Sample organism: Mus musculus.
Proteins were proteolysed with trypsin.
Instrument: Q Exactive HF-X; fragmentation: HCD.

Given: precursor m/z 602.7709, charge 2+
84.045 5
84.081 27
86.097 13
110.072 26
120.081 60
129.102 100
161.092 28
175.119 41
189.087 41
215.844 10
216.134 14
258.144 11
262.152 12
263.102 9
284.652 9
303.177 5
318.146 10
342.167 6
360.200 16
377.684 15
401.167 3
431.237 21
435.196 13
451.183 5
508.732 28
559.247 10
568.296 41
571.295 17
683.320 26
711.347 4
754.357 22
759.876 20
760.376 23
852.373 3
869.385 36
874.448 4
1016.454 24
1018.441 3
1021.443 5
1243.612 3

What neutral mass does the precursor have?
Taking the proton mass 1.00728 off the m/z and then multiplying by 2 gives 1203.527 Da.

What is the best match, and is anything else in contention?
{"STFDADHAGQR": 0.99}

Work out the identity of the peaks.
| m/z | ion |
|---|---|
| 175.12 | y1+ |
| 303.18 | y2+ |
| 360.20 | y3+ |
| 431.24 | y4+ |
| 568.30 | y5+ |
| 284.65 | y5++ |
| 683.32 | y6+ |
| 342.17 | y6++ |
| 754.36 | y7+ |
| 377.68 | y7++ |
| 869.39 | y8+ |
| 435.20 | y8++ |
| 1016.45 | y9+ |
| 508.73 | y9++ |
| 559.25 | y10++ |
| 189.09 | b2+ |
| 451.18 | b4+ |
| 318.15 | b3-H2O+ |
| 161.09 | a2+ |
| 263.10 | FD internal |
| 84.05 | immonium Q-NH3 |
| 110.07 | immonium H |
| 120.08 | immonium F |